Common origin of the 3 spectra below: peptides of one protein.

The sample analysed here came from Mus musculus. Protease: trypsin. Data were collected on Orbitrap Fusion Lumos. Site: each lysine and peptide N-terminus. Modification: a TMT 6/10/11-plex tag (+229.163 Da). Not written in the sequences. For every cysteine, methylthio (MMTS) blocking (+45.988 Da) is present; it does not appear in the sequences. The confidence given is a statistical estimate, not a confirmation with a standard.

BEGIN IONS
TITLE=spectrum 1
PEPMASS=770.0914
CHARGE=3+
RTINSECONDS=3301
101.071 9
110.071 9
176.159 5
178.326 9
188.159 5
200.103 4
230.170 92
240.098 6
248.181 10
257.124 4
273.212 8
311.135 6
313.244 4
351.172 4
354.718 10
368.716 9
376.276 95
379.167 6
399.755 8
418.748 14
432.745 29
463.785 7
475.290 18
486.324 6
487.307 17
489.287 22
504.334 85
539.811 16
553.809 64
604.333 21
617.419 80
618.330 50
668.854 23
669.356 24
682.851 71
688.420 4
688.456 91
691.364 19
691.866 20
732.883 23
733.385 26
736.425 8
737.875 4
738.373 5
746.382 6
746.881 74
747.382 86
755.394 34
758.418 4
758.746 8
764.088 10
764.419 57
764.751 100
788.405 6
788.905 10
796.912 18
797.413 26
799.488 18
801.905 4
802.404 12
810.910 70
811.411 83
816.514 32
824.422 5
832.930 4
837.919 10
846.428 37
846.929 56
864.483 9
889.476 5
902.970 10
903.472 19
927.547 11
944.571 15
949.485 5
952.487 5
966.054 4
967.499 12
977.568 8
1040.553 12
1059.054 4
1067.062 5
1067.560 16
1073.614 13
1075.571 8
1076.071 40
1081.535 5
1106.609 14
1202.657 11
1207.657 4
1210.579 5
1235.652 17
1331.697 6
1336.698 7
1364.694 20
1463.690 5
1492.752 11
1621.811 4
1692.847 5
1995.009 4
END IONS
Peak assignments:
376.276	y1 +K
504.334	y2 +Q
617.419	y3 +L
688.456	y4 +A
816.514	y5 +Q
944.571	y6 +Q
1073.614	y7 +E
1202.657	y8 +E
1331.697	y9 +E
379.167	b1 +C
736.425	b2 +K
368.716	b2^2+
864.483	b3 +Q
432.745	b3^2+
977.568	b4 +L
489.287	b4^2+
1106.609	b5 +E
553.809	b5^2+
1235.652	b6 +E
618.330	b6^2+
1364.694	b7 +E
682.851	b7^2+
1492.752	b8 +Q
746.881	b8^2+
810.910	b9^2+ +Q
846.428	b10^2+ +A
902.970	b11^2+ +L
486.324	y2-18
487.307	y2-17
799.488	y5-17
927.547	y6-17
737.875	b8-18^2+
738.373	b8-17^2+
801.905	b9-18^2+
802.404	b9-17^2+
837.919	b10-17^2+
351.172	a1
1207.657	a6
1336.698	a7
764.088	p-18^3+
764.419	p-17^3+
200.103	internal QA
257.124	internal QQ
101.071	immonium Q
230.170	cleaved tag
747.382	b8^2+ 13C
764.751	p-17^3+ 13C
811.411	b9^2+ 13C
846.929	b10^2+ 13C
903.472	b11^2+ 13C
Best candidate: CKQLEEEQQALQK
Chance of being right: 99%

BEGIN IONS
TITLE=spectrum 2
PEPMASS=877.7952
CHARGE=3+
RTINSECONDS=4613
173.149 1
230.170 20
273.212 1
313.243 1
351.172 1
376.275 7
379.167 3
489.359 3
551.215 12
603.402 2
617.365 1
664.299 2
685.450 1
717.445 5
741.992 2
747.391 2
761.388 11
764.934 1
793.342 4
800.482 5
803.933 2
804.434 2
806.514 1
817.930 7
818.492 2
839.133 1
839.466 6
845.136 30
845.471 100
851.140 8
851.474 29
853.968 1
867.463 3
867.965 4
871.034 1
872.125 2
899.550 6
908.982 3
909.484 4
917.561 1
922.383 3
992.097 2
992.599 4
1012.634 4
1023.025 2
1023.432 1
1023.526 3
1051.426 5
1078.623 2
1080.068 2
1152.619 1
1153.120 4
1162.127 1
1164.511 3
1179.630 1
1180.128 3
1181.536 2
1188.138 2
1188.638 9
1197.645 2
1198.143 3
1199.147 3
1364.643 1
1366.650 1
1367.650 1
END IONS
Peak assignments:
376.275	y1 +K
489.359	y2 +L
603.402	y3 +N
717.445	y4 +N
379.167	b1 +C
551.215	b3 +GD
664.299	b4 +L
793.342	b5 +E
922.383	b6 +E
1051.426	b7 +E
1164.511	b8 +L
761.388	b9^2+ +K
817.930	b10^2+ +I
867.463	b11^2+ +V
800.482	y5-98
899.550	y6-98
1012.634	y7-98
685.450	y8-98^2+
741.992	y9-98^2+
806.514	y10-98^2+
871.034	y11-98^2+
992.097	y13-98^2+
908.982	b12-98^2+
1023.025	b14-98^2+
351.172	a1
1023.432	a7
845.136	p-98^3+
872.125	p-17^3+
230.170	cleaved tag
867.965	b11^2+ 13C
909.484	b12-98^2+ 13C
992.599	y13-98^2+ 13C
1023.526	b14-98^2+ 13C
Best candidate: CGDLEEELKIVT[+79.9663]NNLK
Chance of being right: 99%

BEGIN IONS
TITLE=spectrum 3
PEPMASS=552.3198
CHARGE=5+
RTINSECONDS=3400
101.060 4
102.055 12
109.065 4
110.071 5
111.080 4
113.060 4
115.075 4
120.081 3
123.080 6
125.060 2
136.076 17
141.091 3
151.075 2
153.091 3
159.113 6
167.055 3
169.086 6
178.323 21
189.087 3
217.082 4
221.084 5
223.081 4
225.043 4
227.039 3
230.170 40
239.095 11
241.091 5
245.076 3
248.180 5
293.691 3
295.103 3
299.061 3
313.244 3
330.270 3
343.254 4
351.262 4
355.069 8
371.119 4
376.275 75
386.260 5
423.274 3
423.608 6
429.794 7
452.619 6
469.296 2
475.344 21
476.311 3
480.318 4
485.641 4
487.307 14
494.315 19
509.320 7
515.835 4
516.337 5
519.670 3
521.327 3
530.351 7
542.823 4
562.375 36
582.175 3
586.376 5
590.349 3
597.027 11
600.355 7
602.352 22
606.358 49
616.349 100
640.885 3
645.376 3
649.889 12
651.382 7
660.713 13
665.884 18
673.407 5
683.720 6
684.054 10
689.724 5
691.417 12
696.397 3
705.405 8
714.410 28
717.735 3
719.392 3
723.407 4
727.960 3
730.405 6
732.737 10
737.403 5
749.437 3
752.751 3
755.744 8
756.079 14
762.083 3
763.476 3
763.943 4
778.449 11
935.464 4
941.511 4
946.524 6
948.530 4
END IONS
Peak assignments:
376.275	y1 +K
475.344	y2 +V
562.375	y3 +S
691.417	y4 +E
778.449	y5 +S
941.511	y6 +Y
649.889	y7^2+ +K
714.410	y8^2+ +E
763.943	y9^2+ +V
343.254	b1 +L
429.794	b4^2+ +KGT
494.315	b5^2+ +E
616.349	b7^2+ +DE
665.884	b8^2+ +V
730.405	b9^2+ +E
606.358	b10^3+ +K
660.713	b11^3+ +Y
689.724	b12^3+ +S
732.737	b13^3+ +E
673.407	y4-18
640.885	y7-18^2+
705.405	y8-18^2+
542.823	b6-18^2+
189.087	internal SE-28
217.082	internal SE
245.076	internal ED
469.296	internal EK-18
487.307	internal EK
516.337	internal KGT
521.327	internal KY
586.376	internal VEK
645.376	internal KGTE
737.403	internal EKYS
749.437	internal VEKY
102.055	immonium E
136.076	immonium Y
230.170	cleaved tag
Best candidate: LKGTEDEVEKYSESVK
Chance of being right: 99%

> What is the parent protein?
Tropomyosin beta chain (Tpm2, P58774).

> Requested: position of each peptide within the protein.
CKQLEEEQQALQK (36-48), LKGTEDEVEKYSESVK (50-65), CGDLEEELKIVTNNLK (190-205).

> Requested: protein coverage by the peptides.
Coverage = 45/284 residues = 16%.